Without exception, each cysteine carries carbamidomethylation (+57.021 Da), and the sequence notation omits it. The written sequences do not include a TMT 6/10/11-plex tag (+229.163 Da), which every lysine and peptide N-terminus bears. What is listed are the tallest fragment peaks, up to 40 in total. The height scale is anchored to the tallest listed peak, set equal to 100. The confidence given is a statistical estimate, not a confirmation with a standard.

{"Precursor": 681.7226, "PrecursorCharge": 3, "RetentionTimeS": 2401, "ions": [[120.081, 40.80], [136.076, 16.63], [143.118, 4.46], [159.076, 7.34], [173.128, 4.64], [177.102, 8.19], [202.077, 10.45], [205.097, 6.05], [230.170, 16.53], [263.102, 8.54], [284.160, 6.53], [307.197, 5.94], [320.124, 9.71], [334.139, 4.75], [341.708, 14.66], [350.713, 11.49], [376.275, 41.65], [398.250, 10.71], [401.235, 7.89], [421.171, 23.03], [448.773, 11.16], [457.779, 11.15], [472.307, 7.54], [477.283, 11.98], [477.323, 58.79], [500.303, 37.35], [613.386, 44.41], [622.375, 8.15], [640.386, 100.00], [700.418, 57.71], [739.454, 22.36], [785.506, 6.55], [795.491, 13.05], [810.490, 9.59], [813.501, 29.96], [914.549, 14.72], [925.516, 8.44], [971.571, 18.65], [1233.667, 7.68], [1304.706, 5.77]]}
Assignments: y1 376.28 | y2 477.32 | y3 640.39 | y4 739.45 | y5 810.49 | y6 925.52 | b2 401.24 | b3 500.30 | b4 613.39 | b5 700.42 | b6 813.50 | b7 914.55 | b8 971.57 | b10 1233.67 | b11 1304.71 | y3-H2O 622.38 | b6-H2O 795.49 | a3 472.31 | a6 785.51 | int. TG 159.08 | int. GF-CO 177.10 | int. GF 205.10 | int. FD 263.10 | int. GFD 320.12 | int. FDA 334.14 | int. TGFD 421.17 | immonium F 120.08 | immonium Y 136.08 | cleaved tag 230.17
Proposed peptide: GNVISITGFDAVYTK 0.99
Molecular formula: C88[13C]8H153N19[15N]2O27
Calculated mass: 2042.1454 Da
Precursor error: +0.3 ppm
Bonds covered: 13 of 14

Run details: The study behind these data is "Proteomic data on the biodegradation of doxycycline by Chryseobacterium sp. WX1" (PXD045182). organism=Chryseobacterium sp. P567. Recorded for this sample: strain: WX1; material: cells; time: 24 h; medium: doxycycline degradation medium. Proteins were cut into peptides with trypsin. Data were collected with HCD fragmentation on Orbitrap Exploris 480.